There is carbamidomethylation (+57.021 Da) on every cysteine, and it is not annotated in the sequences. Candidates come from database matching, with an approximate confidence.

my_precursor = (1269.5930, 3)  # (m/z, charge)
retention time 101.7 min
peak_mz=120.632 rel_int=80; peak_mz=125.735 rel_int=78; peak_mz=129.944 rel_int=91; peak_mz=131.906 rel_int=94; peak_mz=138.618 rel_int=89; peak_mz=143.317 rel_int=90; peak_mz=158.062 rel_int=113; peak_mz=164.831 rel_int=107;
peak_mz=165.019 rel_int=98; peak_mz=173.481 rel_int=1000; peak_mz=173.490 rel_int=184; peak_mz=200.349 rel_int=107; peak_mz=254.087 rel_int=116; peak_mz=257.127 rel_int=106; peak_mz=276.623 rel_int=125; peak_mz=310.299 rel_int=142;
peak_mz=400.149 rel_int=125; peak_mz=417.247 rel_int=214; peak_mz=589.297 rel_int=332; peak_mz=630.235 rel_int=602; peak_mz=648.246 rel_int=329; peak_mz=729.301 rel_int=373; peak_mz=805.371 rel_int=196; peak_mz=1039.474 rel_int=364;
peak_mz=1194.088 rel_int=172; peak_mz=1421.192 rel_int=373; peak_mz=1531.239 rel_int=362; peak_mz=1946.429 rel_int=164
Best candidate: (-17.03)-QFCQTVGYPCVVRPSYVLSGAAMNVAYTDGDLER (0.60)
Fragment matches: 417.247: y3, 589.297: y5, 630.235: b5-H2O, 648.246: b5, 729.301: b6-H2O, 805.371: y7, 1039.474: y9

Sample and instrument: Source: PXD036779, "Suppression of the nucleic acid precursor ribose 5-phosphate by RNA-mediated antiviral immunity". The analysed material came from Homo sapiens. Sample conditions: strain: HEK293 (PKR suppressed); material: cells; time: 48 h after transfection; extract: GFP-Trap pull-down, tryptic digest. Cleaved with trypsin. Tandem mass spectra were obtained on Orbitrap Fusion.